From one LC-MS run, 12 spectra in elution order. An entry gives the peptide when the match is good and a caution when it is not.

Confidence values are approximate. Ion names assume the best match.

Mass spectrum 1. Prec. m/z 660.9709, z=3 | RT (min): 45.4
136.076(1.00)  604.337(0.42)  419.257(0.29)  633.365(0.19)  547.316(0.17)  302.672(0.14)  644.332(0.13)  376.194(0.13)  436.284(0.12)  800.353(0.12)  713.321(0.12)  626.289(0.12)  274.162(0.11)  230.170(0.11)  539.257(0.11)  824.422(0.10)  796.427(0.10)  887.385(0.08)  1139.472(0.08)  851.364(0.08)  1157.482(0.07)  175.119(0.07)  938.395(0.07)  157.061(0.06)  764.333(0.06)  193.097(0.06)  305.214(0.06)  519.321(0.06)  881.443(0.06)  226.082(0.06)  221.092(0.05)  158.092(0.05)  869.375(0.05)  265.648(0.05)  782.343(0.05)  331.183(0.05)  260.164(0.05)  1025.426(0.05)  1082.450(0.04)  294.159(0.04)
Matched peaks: 175.119 -> y1 +R, 376.194 -> y4 +GSG, 539.257 -> y5 +Y, 626.289 -> y6 +S, 713.321 -> y7 +S, 800.353 -> y8 +S, 887.385 -> y9 +S, 1157.482 -> y13, 419.257 -> b1 +(+304.21)-N, 547.316 -> b2 +Q, 604.337 -> b3 +G, 824.422 -> b5 +GY, 881.443 -> b6 +G, 158.092 -> y1-NH3, 782.343 -> y8-H2O, 869.375 -> y9-H2O, 938.395 -> y10-H2O, 1025.426 -> y11-H2O, 1082.450 -> y12-H2O, 1139.472 -> y13-H2O, 644.332 -> b4-NH3, 519.321 -> a2, 796.427 -> a5, 157.061 -> SS(-18.01) internal, 193.097 -> GY-CO internal, 221.092 -> GY internal, 136.076 -> Y immonium, 305.214 -> intact tag
Sequence: (+304.21)-NQGGYGGSS(-18.01)SSSSYGSGR (0.25) / (+304.21)-NQGGYGGSSS(-18.01)SSSYGSGR (0.25) / (+304.21)-NQGGYGGSSSS(-18.01)SSYGSGR (0.25) / (+304.21)-NQGGYGGS(-18.01)SSSSSYGSGR (0.05)

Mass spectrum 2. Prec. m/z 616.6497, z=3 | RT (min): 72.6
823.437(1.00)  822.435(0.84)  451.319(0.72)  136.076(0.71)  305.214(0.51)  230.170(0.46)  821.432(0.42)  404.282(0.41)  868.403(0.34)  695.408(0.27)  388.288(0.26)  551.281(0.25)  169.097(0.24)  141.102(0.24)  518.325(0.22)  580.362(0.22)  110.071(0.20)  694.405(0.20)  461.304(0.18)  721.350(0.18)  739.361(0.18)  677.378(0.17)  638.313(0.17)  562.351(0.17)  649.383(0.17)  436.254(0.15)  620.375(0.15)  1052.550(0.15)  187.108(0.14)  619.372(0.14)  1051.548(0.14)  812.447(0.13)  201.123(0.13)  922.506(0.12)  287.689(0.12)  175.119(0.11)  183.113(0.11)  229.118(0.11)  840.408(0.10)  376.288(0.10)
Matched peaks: 451.319 -> y1 +K(+304.21), 580.362 -> y2 +E, 649.383 -> y3 +S(-18.01), 812.447 -> y4 +Y, 436.254 -> b1 +(+304.21)-M, 551.281 -> b2 +D, 638.313 -> b3 +S, 739.361 -> b4 +T, 868.403 -> b5 +E, 562.351 -> y2-H2O, 721.350 -> b4-H2O, 840.408 -> a5, 136.076 -> Y immonium, 305.214 -> intact tag
Sequence: (+304.21)-MDSTEPAYS(-18.01)EK(+304.21) (0.85) / (+304.21)-MDSTEPAYSE(-18.01)K(+304.21) (0.05)
Protein match: Elongation factor 1-alpha 2 (EEF1A2, Q05639) | Residues the ladder does not order: P6-A7

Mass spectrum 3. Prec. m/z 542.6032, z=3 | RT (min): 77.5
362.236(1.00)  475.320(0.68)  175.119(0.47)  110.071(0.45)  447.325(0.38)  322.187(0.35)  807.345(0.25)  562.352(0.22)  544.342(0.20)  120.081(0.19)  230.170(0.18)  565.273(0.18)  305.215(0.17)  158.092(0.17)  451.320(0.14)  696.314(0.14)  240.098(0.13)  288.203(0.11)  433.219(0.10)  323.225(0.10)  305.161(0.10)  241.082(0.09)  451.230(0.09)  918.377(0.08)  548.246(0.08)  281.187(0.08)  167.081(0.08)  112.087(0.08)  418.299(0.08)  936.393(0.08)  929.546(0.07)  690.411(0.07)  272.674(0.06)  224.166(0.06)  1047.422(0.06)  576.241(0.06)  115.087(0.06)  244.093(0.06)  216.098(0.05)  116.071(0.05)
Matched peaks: -
Sequence: unassigned

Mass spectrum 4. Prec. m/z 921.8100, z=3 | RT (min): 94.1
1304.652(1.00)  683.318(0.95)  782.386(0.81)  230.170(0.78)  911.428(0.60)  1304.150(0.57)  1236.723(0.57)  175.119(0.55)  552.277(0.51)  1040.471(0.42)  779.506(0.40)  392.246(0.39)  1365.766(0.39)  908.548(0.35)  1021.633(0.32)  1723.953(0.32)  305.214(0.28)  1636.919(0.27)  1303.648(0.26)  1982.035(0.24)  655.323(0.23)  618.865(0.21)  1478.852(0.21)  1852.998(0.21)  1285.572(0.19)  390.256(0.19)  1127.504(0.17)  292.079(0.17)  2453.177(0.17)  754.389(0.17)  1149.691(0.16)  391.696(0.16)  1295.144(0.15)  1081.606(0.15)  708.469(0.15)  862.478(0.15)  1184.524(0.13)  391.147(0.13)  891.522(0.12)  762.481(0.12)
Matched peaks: 175.119 -> y1 +R, 708.469 -> y3 +TK(+304.21), 779.506 -> y4 +A, 390.256 -> y4 2+, 908.548 -> y5 +E, 1021.633 -> y6 +L, 1149.691 -> y7 +Q, 1236.723 -> y8 +S, 618.865 -> y8 2+, 1365.766 -> y9 +E, 1478.852 -> y10 +L, 1636.919 -> y12 +GT, 1723.953 -> y13 +S, 862.478 -> y13 2+, 1852.998 -> y14 +E, 1982.035 -> y15 +E, 392.246 -> b1 +(+304.21)-S, 552.277 -> b2 +C(+57.02), 683.318 -> b3 +M, 782.386 -> b4 +V, 911.428 -> b5 +E, 1040.471 -> b6 +E, 1127.504 -> b7 +S, 1184.524 -> b8 +G, 1285.572 -> b9 +T, 1295.144 -> b18 2+, 762.481 -> y4-NH3, 891.522 -> y5-NH3, 655.323 -> a3, 754.389 -> a4, 292.079 -> C(+57.02)M internal, 391.147 -> C(+57.02)MV internal, 305.214 -> intact tag
Sequence: (+304.21)-SC(+57.02)MVEESGTLESQLEATK(+304.21)R (0.99)
Protein match: Spectrin alpha chain, non-erythrocytic 1 (SPTAN1, Q13813) | Residues the ladder does not order: T17-K18

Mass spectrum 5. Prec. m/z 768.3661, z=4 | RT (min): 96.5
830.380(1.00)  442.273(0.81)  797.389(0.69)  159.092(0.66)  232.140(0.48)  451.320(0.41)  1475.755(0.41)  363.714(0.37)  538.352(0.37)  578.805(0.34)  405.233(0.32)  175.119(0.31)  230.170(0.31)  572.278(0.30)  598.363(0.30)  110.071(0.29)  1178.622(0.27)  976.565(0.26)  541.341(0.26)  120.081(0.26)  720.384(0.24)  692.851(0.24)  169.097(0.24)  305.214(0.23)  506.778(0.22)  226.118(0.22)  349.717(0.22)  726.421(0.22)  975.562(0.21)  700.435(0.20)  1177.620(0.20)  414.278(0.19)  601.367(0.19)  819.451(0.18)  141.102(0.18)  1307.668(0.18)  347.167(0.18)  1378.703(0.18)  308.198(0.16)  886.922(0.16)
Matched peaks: 175.119 -> y1 +R, 232.140 -> y2 +G, 347.167 -> y3 +N(+0.98), 572.278 -> y5 +PQ, 797.389 -> y7 +PQ, 506.778 -> b6 2+, 578.805 -> b8 2+ +SG, 692.851 -> b10 2+ +PM, 830.380 -> b12 2+ +C(+57.02)D, 886.922 -> b13 2+ +L, 159.092 -> W immonium, 305.214 -> intact tag
Sequence: (+304.21)-NRQPPDSGPMC(+57.02)DLLWSDPQPQN(+0.98)GR (0.90)
Protein match: Serine/threonine-protein phosphatase 5 (PPP5C, P53041) | Residues the ladder does not order: N1-D6, S7-G8, P9-M10, C11-D12, L14-D17, P18-Q19, P20-Q21

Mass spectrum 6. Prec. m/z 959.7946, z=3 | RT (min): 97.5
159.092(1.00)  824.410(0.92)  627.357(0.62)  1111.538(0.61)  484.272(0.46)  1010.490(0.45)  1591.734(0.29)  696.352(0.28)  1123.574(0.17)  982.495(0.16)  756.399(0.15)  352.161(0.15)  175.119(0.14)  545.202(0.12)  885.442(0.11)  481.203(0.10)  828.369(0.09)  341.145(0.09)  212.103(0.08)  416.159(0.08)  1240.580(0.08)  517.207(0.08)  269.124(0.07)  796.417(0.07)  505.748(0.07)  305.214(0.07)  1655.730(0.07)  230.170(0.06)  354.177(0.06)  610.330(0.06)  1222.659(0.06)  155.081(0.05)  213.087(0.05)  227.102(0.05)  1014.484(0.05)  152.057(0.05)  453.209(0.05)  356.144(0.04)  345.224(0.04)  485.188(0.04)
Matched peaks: 175.119 -> y1 +R, 345.224 -> y3 +AV, 627.357 -> y7, 756.399 -> y8 +E, 885.442 -> y9 +E, 1014.484 -> y10 +E, 1111.538 -> y11 +P, 1240.580 -> y12 +E, 1655.730 -> y17, 828.369 -> y17 2+, 696.352 -> b3 +(+304.21)-YP(+15.99)D, 824.410 -> b4 +Q, 1010.490 -> b5 +W, 1123.574 -> b6 +I, 610.330 -> y7-NH3, 796.417 -> a4, 982.495 -> a5, 155.081 -> PG internal, 212.103 -> PGG internal, 227.102 -> EP internal, 341.145 -> EPGG internal, 354.177 -> PGGAA internal, 356.144 -> EPE internal, 416.159 -> P(+15.99)GGGM internal, 485.188 -> EPEE internal, 545.202 -> P(+15.99)GGGME internal, 159.092 -> W immonium, 305.214 -> intact tag
Sequence: (+304.21)-YP(+15.99)DQWIVP(+15.99)GGGMEPEEEPGGAAVR (0.45) / (+304.21)-YP(+15.99)DQWIVPGGGM(+15.99)EPEEEPGGAAVR (0.05)

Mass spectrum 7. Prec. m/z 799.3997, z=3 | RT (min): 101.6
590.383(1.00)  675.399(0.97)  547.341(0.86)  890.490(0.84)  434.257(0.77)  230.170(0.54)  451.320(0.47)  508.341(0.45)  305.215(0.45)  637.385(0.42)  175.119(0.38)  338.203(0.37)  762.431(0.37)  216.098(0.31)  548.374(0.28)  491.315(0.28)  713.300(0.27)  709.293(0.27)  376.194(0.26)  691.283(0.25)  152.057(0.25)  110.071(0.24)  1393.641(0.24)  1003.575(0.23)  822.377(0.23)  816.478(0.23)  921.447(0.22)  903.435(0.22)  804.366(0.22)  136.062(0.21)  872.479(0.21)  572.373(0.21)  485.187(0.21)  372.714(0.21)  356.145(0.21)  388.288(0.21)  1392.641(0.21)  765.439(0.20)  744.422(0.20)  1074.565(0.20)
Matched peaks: -
Sequence: unassigned

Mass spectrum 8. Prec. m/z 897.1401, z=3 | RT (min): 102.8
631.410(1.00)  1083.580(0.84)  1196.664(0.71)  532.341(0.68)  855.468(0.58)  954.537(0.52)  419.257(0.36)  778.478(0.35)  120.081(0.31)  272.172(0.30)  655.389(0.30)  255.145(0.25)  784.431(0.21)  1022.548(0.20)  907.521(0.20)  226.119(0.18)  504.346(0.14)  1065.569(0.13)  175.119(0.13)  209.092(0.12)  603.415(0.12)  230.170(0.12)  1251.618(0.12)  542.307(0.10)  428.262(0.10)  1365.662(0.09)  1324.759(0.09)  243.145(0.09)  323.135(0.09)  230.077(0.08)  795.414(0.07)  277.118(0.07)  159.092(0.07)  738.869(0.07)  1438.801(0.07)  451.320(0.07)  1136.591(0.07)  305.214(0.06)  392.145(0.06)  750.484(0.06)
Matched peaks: 175.119 -> y1 +R, 272.172 -> y2 +P, 428.262 -> y4 +GV, 542.307 -> y5 +N, 655.389 -> y6 +L, 784.431 -> y7 +E, 855.468 -> y8 +A, 954.537 -> y9 +V, 1083.580 -> y10 +E, 1196.664 -> y11 +L, 255.145 -> y2-NH3, 1065.569 -> y10-H2O, 738.869 -> b10-NH3 2+, 795.414 -> b11-NH3 2+, 230.077 -> DN internal, 277.118 -> FE internal, 392.145 -> FED internal, 120.081 -> F immonium, 305.214 -> intact tag
Sequence: NLVFEDNDNK(+304.21)LEVAELNGVPR (0.99)
Protein match: Plakophilin-2 (PKP2, Q99959) | Residues the ladder does not order: N1-K10, G18-V19

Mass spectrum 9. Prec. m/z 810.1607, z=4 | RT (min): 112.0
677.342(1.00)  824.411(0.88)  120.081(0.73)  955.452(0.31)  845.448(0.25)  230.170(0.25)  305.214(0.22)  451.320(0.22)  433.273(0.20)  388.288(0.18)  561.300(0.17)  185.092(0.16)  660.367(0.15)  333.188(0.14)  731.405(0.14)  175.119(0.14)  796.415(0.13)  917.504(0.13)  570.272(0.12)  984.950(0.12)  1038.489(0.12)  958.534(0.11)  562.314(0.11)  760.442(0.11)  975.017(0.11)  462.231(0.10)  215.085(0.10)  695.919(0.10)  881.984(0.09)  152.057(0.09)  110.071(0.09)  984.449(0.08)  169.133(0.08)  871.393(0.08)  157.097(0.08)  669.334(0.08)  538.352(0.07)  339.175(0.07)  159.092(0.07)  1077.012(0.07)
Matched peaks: 175.119 -> y1 +R, 333.188 -> y3 +TG, 462.231 -> y4 +E, 561.300 -> y5 +V, 660.367 -> y6 +V, 731.405 -> y7 +A, 845.448 -> y8 +N, 958.534 -> y9 +I, 695.919 -> y10 2+ +K(+304.21), 760.442 -> y11 2+ +E, 881.984 -> y13 2+ +NE, 917.504 -> y14 2+ +A, 975.017 -> y15 2+ +D, 433.273 -> b1 +(+304.21)-Q, 562.314 -> b2 +E, 677.342 -> b3 +D, 824.411 -> b4 +F, 955.452 -> b5 +M, 1038.489 -> b6-H2O, 796.415 -> a4, 120.081 -> F immonium, 305.214 -> intact tag
Sequence: (+304.21)-QEDFMTTMDANEEK(+304.21)INAVVETGR selected as M+1 (0.99)
Protein match: Spectrin beta chain, non-erythrocytic 1 (SPTBN1, Q01082) | Residues the ladder does not order: T6-M8, N11-E12, T21-G22

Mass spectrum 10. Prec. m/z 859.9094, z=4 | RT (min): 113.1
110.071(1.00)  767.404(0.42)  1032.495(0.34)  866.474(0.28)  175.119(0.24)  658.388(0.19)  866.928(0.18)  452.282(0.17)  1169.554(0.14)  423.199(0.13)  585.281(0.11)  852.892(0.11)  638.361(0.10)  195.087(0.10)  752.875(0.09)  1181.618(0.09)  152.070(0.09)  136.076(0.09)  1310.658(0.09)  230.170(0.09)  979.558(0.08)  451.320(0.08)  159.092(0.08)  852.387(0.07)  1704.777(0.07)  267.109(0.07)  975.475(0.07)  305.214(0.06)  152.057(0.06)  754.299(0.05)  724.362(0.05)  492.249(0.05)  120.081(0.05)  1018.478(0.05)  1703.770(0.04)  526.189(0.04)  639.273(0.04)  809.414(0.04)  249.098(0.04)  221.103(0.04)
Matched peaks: -
Sequence: none found

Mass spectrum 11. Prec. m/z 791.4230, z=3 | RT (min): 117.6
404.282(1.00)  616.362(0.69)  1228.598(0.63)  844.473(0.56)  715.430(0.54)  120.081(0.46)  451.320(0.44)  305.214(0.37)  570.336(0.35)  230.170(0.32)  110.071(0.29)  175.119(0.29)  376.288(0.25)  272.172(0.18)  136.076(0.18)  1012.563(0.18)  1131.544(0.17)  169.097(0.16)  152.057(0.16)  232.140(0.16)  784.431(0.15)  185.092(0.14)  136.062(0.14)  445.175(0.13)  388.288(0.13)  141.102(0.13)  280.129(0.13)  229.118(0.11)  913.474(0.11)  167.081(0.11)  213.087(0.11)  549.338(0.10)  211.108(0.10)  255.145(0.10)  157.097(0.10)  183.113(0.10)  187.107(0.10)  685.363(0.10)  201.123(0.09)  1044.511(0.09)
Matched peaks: 175.119 -> y1 +R, 272.172 -> y2 +P, 570.336 -> y5 +VQA, 685.363 -> y6 +D, 784.431 -> y7 +V, 913.474 -> y8 +E, 1044.511 -> y9 +M, 1131.544 -> y10 +S, 1228.598 -> y11 +P, 404.282 -> b1 +(+304.21)-V, 616.362 -> b3 +PD, 715.430 -> b4 +V, 844.473 -> b5 +E, 255.145 -> y2-NH3, 1012.563 -> b7-H2O, 376.288 -> a1, 141.102 -> AP-CO internal, 157.097 -> PS-CO internal, 167.081 -> PS-H2O internal, 169.097 -> AP internal, 183.113 -> SL-H2O internal, 185.092 -> PS internal, 187.107 -> VS internal, 201.123 -> SL internal, 211.108 -> VE-H2O internal, 213.087 -> PD internal, 229.118 -> VE internal, 445.175 -> PSME internal, 305.214 -> intact tag
Sequence: (+304.21)-VPDVEVSLPSMEVDVQAPR selected as M+1 (0.99)
Protein match: Protein AHNAK2 (AHNAK2, Q8IVF2) | Residues the ladder does not order: P2-D3, V6-L8, V15-A17

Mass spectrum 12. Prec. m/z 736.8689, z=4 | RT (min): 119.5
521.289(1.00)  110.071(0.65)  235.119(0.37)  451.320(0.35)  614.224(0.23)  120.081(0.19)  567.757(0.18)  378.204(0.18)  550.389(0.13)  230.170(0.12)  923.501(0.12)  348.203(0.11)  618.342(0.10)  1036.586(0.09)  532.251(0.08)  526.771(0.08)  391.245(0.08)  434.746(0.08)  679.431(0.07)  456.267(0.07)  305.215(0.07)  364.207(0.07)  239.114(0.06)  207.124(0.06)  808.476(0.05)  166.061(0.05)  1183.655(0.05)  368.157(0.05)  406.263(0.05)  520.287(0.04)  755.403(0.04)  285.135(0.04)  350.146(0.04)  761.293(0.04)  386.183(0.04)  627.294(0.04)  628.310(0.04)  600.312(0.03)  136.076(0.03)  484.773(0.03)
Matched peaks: 451.320 -> y1 +K(+304.21), 550.389 -> y2 +V, 679.431 -> y3 +E, 808.476 -> y4 +E, 923.501 -> y5 +D, 1036.586 -> y6 +L, 1183.655 -> y7 +F, 406.263 -> b1 +(+304.21)-T, 521.289 -> b2 +D, 618.342 -> b3 +P, 755.403 -> b4 +H, 378.204 -> b4 2+, 434.746 -> b5 2+ +L, 567.757 -> b7 2+ +C(+47.98)D, 207.124 -> PH-CO internal, 235.119 -> PH internal, 239.114 -> TH internal, 285.135 -> HF internal, 348.203 -> PHL internal, 350.146 -> DPH internal, 368.157 -> ETH internal, 386.183 -> THF internal, 614.224 -> PHLC(+47.98)D internal, 761.293 -> PHLC(+47.98)DF internal, 110.071 -> H immonium, 120.081 -> F immonium, 305.215 -> intact tag
Sequence: (+304.21)-TDPHLC(+47.98)DFLETHFLDEEVK(+304.21) (0.85)
Protein match: Ferritin light chain (FTL, P02792) | Residues the ladder does not order: C6-D7, F8-H12

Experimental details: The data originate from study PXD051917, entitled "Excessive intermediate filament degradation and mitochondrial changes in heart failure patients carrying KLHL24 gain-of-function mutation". The biological material was derived from Homo sapiens. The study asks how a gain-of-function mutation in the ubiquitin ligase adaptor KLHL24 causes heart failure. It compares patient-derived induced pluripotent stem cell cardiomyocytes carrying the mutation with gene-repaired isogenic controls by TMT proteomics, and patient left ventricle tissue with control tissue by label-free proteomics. The proteins were cleaved with trypsin. Spectra were recorded on Orbitrap Exploris 480 using HCD fragmentation.